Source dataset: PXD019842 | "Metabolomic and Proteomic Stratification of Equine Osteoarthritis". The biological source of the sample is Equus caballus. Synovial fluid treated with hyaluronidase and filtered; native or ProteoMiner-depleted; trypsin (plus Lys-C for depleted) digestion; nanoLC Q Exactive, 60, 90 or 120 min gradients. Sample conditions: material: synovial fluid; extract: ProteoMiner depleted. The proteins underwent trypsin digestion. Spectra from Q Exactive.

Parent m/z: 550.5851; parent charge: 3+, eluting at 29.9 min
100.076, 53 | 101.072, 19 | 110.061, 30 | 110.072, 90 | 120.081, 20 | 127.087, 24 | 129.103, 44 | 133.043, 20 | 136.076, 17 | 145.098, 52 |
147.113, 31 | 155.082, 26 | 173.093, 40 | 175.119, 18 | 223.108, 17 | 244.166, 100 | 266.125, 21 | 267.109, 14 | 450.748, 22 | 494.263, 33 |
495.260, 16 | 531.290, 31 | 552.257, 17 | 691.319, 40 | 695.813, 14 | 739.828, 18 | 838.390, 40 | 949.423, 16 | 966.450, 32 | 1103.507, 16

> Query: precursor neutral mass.
From (m/z − 1.00728) × 3 we get 1648.733 Da.

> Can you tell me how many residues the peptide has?
Number of residues: 15.

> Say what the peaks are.
531.29 [y5] | 691.32 [y6 +C(+57.02)] | 838.39 [y7 +F] | 966.45 [y8 +Q] | 1103.51 [y9 +H] | 552.26 [y9^2+] | 695.81 [y12^2+ +GTE] | 173.09 [b2 +AT] | 949.42 [y8-NH3] | 155.08 [b2-H2O] | 145.10 [a2] | 266.13 [internal HQ] | 267.11 [internal EH] | 101.07 [imm. Q] | 110.07 [imm. H] | 120.08 [imm. F] | 133.04 [imm. C(cam)]

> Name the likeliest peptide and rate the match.
ATSGTEHQFC(+57.02)GGRLE, 0.99

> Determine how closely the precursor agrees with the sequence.
From the calculated m/z, 550.5827, an error of +4.3 ppm follows.